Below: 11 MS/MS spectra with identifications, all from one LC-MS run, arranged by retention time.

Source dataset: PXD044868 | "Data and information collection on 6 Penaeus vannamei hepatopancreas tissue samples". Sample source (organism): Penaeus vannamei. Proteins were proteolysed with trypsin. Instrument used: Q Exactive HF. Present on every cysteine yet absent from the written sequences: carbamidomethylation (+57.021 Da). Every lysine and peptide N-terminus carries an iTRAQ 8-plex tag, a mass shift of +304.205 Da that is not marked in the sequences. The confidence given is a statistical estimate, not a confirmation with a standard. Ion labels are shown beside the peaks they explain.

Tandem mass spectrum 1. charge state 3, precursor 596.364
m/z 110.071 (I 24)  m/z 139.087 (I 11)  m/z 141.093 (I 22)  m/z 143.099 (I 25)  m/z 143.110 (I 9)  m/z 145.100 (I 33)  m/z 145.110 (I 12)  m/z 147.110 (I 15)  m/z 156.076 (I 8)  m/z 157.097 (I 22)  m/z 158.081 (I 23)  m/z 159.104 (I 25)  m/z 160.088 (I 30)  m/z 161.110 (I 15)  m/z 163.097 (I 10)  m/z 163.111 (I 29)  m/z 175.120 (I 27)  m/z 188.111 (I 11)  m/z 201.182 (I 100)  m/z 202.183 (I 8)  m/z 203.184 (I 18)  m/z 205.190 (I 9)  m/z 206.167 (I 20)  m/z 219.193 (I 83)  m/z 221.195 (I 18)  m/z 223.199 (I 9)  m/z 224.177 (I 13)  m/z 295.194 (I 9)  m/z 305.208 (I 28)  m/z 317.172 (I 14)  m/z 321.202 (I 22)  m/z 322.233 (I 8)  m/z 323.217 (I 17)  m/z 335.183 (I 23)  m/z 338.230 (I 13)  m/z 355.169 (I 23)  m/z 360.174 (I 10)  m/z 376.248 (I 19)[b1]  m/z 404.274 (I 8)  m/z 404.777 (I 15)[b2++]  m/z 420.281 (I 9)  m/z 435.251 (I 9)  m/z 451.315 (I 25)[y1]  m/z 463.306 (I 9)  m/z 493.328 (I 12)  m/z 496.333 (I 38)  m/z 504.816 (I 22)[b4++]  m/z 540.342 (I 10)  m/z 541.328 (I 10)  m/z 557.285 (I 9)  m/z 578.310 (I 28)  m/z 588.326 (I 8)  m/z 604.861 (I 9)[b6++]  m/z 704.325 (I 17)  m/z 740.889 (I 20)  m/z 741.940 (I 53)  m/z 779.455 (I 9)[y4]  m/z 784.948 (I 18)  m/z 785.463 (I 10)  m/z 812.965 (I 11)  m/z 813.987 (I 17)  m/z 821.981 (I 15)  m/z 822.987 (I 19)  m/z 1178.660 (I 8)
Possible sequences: {"AKAEAEQK": "very likely"}
Source protein: Glucosidase 2 subunit beta (C7M84_024554, A0A423U0N4)
Residues: 209-216
Taxon: Penaeus vannamei

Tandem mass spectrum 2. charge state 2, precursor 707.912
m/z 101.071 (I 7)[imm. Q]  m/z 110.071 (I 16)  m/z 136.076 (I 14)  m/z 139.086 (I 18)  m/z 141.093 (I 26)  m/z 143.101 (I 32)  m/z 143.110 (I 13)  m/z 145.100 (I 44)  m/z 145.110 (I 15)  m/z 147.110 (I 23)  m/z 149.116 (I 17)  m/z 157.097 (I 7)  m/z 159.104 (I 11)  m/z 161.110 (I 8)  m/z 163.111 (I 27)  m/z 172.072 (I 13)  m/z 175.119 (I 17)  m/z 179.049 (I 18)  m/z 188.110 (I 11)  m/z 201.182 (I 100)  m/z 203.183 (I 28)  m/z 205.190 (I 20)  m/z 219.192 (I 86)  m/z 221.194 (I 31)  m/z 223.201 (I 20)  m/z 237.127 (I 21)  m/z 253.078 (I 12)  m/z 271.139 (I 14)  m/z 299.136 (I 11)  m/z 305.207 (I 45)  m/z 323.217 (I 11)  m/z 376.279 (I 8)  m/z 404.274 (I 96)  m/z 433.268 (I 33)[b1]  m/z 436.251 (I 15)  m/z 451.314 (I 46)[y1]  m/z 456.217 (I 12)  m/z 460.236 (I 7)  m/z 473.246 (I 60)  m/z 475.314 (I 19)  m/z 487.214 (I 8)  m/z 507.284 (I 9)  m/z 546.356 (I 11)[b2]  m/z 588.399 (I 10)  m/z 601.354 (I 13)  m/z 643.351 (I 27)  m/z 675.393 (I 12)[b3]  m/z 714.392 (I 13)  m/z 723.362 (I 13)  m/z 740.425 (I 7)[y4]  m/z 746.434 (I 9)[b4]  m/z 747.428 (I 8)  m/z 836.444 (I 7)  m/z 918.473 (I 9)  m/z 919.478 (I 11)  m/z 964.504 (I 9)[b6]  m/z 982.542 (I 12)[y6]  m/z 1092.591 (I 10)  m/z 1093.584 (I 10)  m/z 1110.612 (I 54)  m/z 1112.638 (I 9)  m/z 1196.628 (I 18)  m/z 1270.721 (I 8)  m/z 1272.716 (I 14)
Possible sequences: {"QLEASMK": "very likely"}
Source protein: Putative src substrate cortactin-like isoform X1 (C7M84_000658, A0A3R7MES4)
Residues: 915-921
Taxon: Penaeus vannamei

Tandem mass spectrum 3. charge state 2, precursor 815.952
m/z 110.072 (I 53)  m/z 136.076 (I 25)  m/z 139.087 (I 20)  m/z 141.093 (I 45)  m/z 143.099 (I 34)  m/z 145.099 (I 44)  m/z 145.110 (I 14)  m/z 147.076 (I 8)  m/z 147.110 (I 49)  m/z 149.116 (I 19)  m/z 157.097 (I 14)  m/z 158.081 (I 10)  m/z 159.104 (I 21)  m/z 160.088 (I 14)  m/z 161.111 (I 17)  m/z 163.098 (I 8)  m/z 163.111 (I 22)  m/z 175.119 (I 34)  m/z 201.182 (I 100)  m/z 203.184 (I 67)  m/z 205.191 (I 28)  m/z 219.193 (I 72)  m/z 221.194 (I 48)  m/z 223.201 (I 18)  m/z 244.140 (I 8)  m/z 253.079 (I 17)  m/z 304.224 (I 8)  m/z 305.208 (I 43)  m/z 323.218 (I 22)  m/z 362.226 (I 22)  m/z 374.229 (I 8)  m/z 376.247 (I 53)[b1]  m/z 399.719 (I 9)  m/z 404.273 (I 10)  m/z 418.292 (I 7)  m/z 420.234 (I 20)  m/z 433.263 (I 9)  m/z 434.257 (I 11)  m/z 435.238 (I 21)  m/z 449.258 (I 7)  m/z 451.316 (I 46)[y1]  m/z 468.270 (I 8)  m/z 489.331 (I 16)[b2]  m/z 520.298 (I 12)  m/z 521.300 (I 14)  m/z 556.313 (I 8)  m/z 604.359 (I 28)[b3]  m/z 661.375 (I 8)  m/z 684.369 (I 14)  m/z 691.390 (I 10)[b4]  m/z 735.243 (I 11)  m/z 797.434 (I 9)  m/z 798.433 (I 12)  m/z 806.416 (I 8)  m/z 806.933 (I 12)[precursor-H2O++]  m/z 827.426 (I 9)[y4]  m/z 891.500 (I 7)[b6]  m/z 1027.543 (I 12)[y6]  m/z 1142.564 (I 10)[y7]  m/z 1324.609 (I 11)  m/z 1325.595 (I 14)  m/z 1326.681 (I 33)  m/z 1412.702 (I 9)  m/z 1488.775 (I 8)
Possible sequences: {"AIDSLSCEK": "very likely"}
Source protein: Putative sarcosine dehydrogenase, mitochondrial isoform 1 (C7M84_018320, A0A3R7NQ54)
Residues: 555-563
Taxon: Penaeus vannamei

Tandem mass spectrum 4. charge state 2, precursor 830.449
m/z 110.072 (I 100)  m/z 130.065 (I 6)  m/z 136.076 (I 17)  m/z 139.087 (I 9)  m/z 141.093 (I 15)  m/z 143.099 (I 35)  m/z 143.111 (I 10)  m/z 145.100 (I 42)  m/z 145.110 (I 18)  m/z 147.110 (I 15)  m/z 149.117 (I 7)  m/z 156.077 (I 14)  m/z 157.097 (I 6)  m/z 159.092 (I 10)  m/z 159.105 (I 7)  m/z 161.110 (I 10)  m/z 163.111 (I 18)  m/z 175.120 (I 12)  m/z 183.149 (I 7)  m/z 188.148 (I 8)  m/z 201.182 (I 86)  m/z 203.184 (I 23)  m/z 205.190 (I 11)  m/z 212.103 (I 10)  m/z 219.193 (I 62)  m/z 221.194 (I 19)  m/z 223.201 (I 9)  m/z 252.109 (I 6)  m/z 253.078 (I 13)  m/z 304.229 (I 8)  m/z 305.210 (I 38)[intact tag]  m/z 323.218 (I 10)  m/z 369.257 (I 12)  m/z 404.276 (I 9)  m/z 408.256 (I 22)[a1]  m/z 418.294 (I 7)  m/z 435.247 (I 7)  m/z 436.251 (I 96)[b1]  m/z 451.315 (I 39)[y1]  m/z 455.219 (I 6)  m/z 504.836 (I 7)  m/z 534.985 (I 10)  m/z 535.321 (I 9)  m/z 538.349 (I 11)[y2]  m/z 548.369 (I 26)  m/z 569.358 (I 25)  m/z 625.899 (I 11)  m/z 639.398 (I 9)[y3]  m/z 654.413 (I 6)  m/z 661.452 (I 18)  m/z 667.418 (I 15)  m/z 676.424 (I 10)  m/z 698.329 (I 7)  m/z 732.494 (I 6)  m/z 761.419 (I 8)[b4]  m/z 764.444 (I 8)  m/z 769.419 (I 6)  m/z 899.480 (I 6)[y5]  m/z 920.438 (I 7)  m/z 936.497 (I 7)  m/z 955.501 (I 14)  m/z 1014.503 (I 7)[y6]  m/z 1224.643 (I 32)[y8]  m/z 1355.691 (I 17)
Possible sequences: {"MPIDEMTSK": "near certain"}
Source protein: type I protein arginine methyltransferase (C7M84_000925, A0A423TV72)
Residues: 13-21
Taxon: Penaeus vannamei

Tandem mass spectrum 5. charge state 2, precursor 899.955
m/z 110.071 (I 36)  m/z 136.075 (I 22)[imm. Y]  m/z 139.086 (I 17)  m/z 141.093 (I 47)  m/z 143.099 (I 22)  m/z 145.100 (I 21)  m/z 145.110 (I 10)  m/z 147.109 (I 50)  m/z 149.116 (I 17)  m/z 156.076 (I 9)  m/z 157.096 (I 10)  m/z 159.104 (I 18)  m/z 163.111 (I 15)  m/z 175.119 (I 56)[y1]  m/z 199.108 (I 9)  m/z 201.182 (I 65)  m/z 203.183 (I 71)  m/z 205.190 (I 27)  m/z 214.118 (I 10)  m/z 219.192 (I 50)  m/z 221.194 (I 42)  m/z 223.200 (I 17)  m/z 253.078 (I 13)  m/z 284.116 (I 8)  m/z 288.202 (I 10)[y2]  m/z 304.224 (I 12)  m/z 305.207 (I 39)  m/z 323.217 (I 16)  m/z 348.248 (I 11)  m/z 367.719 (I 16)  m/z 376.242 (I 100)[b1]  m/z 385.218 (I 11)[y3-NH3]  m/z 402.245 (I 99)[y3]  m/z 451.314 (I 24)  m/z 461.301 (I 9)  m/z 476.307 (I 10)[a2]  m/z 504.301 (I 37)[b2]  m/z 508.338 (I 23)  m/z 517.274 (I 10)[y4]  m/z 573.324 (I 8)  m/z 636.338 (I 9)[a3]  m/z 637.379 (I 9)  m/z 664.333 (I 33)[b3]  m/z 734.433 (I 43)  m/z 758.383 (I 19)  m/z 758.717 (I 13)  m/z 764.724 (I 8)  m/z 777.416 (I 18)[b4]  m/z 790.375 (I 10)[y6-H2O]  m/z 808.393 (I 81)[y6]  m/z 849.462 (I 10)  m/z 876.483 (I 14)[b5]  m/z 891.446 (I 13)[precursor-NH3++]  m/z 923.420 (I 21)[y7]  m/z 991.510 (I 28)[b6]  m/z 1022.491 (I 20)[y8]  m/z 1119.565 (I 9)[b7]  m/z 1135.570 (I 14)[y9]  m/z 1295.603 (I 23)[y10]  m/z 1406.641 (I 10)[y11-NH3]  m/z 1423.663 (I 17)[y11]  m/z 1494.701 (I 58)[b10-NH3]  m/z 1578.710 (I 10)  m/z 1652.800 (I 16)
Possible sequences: {"AQCIVDQYDNIR": "near certain"}
Source protein: Endothelin-converting enzyme 1 (C7M84_021305, A0A3R7LPK0)
Residues: 670-681
Taxon: Penaeus vannamei

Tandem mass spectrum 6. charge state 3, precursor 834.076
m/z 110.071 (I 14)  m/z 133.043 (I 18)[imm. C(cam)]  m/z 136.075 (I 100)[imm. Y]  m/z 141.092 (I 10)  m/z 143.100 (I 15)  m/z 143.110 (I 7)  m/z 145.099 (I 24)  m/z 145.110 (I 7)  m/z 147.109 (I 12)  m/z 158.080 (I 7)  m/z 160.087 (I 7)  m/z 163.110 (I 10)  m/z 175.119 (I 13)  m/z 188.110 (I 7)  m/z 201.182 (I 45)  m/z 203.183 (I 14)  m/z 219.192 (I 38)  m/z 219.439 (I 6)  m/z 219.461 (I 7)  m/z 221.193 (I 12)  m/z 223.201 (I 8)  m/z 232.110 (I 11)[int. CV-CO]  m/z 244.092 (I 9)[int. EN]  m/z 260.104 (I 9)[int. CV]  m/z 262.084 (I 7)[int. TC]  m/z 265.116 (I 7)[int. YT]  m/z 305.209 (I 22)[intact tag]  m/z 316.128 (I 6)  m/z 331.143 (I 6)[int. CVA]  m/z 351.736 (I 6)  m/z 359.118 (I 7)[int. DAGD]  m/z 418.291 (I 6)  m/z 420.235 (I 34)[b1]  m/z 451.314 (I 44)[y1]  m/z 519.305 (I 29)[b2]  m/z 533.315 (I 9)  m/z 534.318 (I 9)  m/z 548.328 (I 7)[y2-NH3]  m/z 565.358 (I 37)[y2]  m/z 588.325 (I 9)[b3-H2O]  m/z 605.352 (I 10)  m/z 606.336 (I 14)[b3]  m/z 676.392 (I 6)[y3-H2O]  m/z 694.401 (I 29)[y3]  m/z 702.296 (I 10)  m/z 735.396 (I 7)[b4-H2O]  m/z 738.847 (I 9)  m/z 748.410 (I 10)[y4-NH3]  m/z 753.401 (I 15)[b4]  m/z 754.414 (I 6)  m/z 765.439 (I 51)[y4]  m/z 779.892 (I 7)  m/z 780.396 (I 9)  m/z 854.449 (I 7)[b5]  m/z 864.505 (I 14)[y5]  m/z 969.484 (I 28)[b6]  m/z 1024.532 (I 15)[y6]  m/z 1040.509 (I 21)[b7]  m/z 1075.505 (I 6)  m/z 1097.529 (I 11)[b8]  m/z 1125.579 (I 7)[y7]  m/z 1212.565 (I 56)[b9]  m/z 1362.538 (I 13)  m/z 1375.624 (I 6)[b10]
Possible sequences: {"DVSFTDAGDYTCVAENK": "near certain"}
Source protein: Neuroglian (C7M84_016522, A0A3R7PG69)
Residues: 487-503
Taxon: Penaeus vannamei

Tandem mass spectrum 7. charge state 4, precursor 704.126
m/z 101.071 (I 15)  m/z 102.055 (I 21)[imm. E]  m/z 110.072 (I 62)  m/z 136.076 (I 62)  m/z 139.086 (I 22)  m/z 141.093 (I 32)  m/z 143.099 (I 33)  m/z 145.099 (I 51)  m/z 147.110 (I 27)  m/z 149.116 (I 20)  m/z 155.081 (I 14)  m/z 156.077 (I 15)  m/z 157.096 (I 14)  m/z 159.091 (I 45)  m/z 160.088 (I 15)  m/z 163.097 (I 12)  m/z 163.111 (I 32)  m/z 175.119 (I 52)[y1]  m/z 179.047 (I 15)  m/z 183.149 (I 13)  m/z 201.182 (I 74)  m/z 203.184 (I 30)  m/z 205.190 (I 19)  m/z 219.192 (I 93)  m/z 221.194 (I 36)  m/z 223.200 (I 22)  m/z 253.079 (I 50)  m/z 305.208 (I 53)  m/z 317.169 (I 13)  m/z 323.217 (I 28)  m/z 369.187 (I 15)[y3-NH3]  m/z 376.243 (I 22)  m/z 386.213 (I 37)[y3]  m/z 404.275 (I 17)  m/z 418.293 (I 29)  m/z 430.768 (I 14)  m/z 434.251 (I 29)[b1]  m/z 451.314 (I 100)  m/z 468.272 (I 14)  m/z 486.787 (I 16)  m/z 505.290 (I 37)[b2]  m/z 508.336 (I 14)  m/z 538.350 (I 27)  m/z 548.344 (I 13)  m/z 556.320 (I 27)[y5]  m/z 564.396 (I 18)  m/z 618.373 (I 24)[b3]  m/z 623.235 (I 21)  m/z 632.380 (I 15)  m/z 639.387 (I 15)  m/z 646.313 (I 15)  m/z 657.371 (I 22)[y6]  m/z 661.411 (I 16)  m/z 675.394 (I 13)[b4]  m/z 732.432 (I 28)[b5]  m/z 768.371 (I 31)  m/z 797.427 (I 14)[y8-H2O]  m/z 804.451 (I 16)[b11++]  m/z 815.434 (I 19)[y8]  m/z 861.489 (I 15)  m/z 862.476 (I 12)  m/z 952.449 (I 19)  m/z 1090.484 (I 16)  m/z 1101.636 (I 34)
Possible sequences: {"EALGGADSGLKDFESATGIPNR": "near certain"}

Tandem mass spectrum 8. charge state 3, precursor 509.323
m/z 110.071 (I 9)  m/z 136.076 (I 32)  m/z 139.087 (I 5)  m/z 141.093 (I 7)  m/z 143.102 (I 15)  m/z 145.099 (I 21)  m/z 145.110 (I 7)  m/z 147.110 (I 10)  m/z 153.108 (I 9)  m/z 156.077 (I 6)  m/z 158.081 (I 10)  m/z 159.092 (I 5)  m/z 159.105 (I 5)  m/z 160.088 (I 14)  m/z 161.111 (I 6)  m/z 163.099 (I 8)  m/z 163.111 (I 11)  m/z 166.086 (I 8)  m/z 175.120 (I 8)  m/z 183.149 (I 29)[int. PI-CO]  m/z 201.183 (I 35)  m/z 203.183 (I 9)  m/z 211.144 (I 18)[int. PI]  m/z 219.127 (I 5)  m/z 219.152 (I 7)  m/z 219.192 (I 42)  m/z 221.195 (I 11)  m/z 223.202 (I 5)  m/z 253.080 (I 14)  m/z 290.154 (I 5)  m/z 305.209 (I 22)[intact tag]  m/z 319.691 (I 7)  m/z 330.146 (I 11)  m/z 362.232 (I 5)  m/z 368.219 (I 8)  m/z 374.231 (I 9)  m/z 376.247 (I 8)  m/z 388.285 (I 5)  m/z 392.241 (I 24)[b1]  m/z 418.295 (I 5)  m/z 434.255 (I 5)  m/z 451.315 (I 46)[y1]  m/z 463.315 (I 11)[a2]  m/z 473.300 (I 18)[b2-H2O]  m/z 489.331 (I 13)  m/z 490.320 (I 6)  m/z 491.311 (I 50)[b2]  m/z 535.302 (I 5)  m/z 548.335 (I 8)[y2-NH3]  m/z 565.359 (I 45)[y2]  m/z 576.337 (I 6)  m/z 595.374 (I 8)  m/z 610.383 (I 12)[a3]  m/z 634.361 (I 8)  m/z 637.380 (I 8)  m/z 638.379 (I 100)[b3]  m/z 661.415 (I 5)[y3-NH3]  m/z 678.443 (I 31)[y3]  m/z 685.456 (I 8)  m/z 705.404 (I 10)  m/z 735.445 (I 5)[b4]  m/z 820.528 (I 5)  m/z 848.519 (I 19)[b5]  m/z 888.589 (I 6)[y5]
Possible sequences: {"SVFPIINK": "near certain"}
Source protein: Formin-binding protein 1-like protein (C7M84_016387, A0A3R7MMN6)
Residues: 190-197
Taxon: Penaeus vannamei

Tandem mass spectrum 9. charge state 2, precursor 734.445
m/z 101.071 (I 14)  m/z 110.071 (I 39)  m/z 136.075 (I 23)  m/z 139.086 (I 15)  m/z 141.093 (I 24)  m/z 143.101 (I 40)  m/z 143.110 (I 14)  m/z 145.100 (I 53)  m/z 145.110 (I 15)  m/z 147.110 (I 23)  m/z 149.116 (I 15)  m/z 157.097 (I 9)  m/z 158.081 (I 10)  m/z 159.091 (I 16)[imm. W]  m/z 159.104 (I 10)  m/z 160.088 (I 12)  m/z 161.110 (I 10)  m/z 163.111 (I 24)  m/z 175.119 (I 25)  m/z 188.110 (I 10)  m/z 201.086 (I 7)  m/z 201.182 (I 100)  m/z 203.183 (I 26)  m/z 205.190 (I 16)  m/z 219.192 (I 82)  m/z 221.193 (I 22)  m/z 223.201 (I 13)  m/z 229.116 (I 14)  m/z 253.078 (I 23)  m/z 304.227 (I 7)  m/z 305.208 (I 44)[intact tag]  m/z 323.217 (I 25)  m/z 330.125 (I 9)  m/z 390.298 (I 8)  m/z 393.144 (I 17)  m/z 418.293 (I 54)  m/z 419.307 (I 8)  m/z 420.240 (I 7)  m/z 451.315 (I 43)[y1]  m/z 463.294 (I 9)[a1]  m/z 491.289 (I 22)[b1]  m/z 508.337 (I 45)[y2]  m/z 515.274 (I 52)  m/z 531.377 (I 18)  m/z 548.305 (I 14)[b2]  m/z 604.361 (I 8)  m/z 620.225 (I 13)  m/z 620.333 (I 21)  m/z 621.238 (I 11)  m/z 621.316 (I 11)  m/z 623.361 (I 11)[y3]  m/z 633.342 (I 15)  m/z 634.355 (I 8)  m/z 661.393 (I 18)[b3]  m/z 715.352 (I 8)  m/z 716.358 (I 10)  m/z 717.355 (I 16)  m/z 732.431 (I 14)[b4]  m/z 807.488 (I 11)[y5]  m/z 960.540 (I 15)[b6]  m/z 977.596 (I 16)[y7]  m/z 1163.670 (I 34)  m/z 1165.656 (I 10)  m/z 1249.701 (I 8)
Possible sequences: {"WGLALDGK": "near certain"}
Source protein: Beta-arrestin-1 (C7M84_004168, A0A3R7QT65)
Residues: 339-346
Taxon: Penaeus vannamei

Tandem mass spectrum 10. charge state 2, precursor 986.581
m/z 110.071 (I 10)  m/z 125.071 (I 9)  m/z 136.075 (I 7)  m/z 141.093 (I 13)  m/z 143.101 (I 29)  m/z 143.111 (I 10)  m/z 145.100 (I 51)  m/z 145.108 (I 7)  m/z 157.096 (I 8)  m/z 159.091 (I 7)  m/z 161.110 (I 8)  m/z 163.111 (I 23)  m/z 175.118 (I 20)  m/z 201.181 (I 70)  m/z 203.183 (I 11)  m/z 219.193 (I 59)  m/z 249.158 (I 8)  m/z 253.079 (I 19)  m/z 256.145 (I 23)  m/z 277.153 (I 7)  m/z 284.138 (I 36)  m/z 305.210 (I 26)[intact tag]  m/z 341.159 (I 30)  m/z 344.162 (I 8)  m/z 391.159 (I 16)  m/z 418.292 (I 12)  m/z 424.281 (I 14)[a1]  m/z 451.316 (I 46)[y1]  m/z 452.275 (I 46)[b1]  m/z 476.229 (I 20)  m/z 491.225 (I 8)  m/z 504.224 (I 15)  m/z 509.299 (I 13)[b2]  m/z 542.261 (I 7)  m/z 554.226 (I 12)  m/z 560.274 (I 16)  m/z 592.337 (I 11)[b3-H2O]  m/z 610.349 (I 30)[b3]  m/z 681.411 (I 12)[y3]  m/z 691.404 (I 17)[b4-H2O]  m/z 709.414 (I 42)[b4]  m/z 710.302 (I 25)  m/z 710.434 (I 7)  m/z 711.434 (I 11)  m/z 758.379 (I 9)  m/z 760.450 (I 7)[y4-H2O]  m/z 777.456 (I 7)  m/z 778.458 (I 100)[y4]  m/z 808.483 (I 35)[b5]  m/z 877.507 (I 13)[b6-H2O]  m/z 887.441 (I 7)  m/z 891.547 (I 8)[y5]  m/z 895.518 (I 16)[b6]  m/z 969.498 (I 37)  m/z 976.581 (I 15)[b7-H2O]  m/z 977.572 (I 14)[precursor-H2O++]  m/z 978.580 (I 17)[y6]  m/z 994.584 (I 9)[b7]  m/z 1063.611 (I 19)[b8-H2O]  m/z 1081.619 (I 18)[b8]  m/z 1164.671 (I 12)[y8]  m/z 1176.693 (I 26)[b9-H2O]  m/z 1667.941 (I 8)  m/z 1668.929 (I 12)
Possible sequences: {"FGTVVSVSIPTEK": "near certain"}

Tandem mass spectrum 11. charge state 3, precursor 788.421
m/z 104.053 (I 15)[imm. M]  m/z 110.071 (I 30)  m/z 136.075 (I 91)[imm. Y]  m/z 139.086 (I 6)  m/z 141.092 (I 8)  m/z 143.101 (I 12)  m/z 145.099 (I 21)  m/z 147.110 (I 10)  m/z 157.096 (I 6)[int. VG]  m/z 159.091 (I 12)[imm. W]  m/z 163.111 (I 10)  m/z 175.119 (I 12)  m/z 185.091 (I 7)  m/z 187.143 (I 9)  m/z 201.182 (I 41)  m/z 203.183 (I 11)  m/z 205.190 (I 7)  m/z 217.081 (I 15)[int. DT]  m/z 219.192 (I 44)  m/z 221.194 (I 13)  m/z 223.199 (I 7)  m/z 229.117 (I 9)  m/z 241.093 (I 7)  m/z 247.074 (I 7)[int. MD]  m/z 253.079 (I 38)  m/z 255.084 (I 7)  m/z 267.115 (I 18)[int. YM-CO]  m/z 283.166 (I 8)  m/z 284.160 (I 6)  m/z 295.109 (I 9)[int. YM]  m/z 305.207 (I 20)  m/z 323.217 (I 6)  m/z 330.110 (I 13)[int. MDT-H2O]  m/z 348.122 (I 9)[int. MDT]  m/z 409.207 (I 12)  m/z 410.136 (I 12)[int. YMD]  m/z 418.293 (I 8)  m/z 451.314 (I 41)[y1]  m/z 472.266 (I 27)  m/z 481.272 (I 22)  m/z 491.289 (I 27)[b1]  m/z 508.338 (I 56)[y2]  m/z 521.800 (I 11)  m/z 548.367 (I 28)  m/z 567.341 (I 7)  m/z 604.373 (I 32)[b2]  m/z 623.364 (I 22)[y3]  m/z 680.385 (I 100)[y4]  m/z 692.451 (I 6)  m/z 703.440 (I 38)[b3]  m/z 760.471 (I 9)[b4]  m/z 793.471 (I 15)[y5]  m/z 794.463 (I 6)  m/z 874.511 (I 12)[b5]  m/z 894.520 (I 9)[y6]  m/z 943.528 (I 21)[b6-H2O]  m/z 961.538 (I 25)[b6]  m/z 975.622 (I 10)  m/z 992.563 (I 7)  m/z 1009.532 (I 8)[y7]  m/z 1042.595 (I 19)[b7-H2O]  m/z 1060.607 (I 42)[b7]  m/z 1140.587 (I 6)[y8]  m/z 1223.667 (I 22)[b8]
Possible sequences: {"WLVGNSVYMDTLGDGK": "near certain"}
Source protein: Oplophorus-luciferin 2-monooxygenase non-catalytic subunit (C7M84_006062, A0A423TG08)
Residues: 325-340
Taxon: Penaeus vannamei